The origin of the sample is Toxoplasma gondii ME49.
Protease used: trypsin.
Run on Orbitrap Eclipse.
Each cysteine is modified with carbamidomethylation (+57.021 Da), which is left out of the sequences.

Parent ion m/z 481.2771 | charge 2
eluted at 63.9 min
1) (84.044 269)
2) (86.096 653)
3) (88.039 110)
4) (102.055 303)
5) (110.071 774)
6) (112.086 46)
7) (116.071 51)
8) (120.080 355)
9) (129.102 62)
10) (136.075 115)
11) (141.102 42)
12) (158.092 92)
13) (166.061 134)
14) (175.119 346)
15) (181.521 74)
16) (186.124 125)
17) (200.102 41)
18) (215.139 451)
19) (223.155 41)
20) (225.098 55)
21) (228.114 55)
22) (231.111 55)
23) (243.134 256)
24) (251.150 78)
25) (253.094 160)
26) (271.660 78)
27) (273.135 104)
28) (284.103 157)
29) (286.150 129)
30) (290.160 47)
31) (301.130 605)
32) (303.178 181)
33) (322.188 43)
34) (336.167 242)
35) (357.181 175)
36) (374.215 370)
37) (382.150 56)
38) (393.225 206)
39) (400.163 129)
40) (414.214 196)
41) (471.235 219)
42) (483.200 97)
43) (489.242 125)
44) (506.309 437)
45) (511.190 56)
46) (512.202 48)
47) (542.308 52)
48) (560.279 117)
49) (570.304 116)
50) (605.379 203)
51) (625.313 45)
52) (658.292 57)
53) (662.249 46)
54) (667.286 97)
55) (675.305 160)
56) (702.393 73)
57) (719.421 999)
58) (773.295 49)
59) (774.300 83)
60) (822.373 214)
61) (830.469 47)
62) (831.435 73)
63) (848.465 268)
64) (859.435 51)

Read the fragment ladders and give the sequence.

Charge 2+ and m/z 481.2771 put the neutral mass of the precursor at 960.540 Da.

The y ladder begins at 19.018 (water plus a proton) and is read from the C-terminus:
y1 175.119: +156.101 = R
y2 322.188: +147.069 = F
y3 393.225: +71.037 = A
y4 506.309: +113.084 = L/I
y5 605.379: +99.070 = V
y6 719.421: +114.042 = N
y7 848.465: +129.044 = E
Subtracting the last y ion from MH+: 113.08 = L/I

b ladder, read from the N-terminal end, beginning with a proton (1.007):
b2 243.134: +242.127 = perhaps E + L/I, or K + N (order unknown)
b3 357.181: +114.047 = N

This spectrum was matched to LENVLAFR, which has a computed mass of 960.539 Da. The steps do not tell L from I, so the letters chosen there are not shown by the ladders.

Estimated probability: 0.99
Matched peaks: 84.044 = imm E-H2O, 86.096 = imm L/I, 102.055 = imm E, 112.086 = imm R-NH3, 120.080 = imm F, 158.092 = y1-NH3, 175.119 = y1, 215.139 = a2, 243.134 = b2, 322.188 = y2, 357.181 = b3, 393.225 = y3, 506.309 = y4, 605.379 = y5, 702.393 = y6-NH3, 719.421 = y6, 831.435 = y7-NH3, 848.465 = y7
Probably co-isolated: YHLGVEFDHFDADAQR [z=4] - 301.130 = b2, 303.178 = y2, 374.215 = y3, 414.214 = b3, 471.235 = b4, 489.242 = y4, 560.279 = y5, 570.304 = b5, 675.305 = y6, 822.373 = y7